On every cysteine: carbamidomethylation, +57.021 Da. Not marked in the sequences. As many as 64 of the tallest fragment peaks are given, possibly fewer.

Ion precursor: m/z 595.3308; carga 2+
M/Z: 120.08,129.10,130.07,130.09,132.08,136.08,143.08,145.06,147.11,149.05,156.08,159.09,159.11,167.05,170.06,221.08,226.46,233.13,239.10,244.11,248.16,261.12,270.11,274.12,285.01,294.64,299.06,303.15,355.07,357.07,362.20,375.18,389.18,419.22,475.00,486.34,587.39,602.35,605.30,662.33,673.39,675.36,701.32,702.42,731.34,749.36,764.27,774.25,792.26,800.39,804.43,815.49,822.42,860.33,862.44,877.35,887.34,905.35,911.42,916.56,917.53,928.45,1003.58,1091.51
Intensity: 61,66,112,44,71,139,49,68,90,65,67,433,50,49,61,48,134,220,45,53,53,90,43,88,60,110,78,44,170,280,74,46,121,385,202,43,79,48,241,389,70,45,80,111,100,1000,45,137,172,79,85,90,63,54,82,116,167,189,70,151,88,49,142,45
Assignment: WSTLDTVVLR 90%
Modifications: none; Elemental formula: C54H88N14O16; Intensity explained: 15%; Bond coverage: 6 of 9
Assignments: 159.09 imm W, 274.12 b2, 486.34 y4, 587.39 y5, 702.42 y6, 815.49 y7, 916.56 y8, 1003.58 y9

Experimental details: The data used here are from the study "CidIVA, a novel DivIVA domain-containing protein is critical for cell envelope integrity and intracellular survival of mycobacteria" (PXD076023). Sample conditions: organism: Mycobacterium smegmatis; material: cell lysate immunoprecipitate; treatment: anti-FLAG pull-down; time: 12 h growth. Digestion was done with trypsin. The instrument was orbitrap, and the fragmentation method was HCD.